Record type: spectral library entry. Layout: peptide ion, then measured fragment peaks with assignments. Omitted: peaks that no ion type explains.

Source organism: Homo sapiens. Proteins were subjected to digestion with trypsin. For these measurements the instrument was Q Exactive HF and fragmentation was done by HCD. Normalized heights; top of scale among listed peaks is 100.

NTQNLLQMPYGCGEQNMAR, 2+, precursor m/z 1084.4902
```
  175.119	9 [y1]
  228.135	5 [internal-NL]
  326.147	6 [b3-H2O]
  458.198	12 [b4]
  554.258	10 [b5-NH3]
  571.287	22 [b5]
  619.296	6 [y5]
  667.343	9 [b6-NH3]
  684.367	8 [b6]
  795.396	8 [b7-NH3]
  805.367	7 [y7]
  812.424	5 [b7]
  943.469	6 [b8]
  965.396	8 [y9]
  1208.490	9 [y11-NH3]
  1225.513	100 [y11]
  1356.549	34 [y12]
  1467.584	9 [y13-NH3]
  1484.615	19 [y13]
  1597.682	17 [y14]
```
Match confidence: very strong, 99%